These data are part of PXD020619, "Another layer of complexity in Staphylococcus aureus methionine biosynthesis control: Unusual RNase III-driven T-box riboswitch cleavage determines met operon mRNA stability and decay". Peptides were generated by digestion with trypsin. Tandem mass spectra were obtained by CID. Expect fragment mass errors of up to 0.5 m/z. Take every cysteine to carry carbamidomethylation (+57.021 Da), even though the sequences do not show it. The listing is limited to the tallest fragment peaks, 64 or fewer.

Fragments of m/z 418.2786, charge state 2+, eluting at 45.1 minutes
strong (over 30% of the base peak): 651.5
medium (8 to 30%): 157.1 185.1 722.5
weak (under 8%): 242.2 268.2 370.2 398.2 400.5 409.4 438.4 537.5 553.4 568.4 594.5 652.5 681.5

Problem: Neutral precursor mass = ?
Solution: 834.543 Da, the result of (m/z minus 1.00728) times 2.

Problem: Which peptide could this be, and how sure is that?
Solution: LAGGVAVIK[+8.0142] - high

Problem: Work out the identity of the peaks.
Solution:
- y2, 268.2
- y4, 438.4
- y6, 594.5
- y7, 651.5
- y8, 722.5
- b2, 185.1
- b3, 242.2
- b5, 398.2
- b7, 568.4
- b8, 681.5
- a2, 157.1
- parent-H2O++, 409.4
- y7 isotope, 652.5